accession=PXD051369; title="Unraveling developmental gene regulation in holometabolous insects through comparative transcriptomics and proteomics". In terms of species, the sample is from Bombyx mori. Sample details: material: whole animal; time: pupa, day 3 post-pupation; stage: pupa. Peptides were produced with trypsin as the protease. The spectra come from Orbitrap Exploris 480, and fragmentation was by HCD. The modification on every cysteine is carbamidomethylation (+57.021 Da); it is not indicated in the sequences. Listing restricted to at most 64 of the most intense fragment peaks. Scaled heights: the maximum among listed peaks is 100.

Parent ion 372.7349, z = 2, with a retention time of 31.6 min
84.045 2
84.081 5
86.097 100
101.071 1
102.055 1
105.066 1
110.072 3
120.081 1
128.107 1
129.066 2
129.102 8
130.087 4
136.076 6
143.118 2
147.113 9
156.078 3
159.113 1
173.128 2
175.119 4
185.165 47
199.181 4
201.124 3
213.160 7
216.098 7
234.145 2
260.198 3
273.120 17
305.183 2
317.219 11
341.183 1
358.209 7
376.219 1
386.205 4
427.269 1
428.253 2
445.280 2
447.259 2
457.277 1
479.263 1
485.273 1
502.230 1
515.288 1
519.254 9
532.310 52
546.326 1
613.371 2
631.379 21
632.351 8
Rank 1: LVSQGIK [99%]
Modified residues: none
Elemental formula: C33H61N9O10
Mass error: +1.5 ppm
Intensity explained: 82%
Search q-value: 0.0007
Observed mass: 743.455 Da
Assignments:
84.045 2 imm(Q-NH3)
84.081 5 imm(K-NH3)
86.097 100 imm(L/I)
101.071 1 imm(Q)
102.055 1 unknown
105.066 1 unknown
110.072 3 unknown
120.081 1 unknown
128.107 1 unknown
129.066 2 unknown
129.102 8 y1-H2O
130.087 4 y1-NH3
136.076 6 unknown
143.118 2 unknown
147.113 9 y1
156.078 3 unknown
159.113 1 unknown
173.128 2 unknown
175.119 4 unknown
185.165 47 a2
199.181 4 unknown
201.124 3 unknown
213.160 7 b2
216.098 7 internal SQ
234.145 2 unknown
260.198 3 y2
273.120 17 internal SQG
305.183 2 unknown
317.219 11 y3
341.183 1 unknown
358.209 7 unknown
376.219 1 unknown
386.205 4 internal SQGI
427.269 1 y4-H2O
428.253 2 b4
445.280 2 y4
447.259 2 unknown
457.277 1 a5
479.263 1 unknown
485.273 1 b5
502.230 1 unknown
515.288 1 y5-NH3
519.254 9 unknown
532.310 52 y5
546.326 1 unknown
613.371 2 y6-H2O
631.379 21 y6
632.351 8 unknown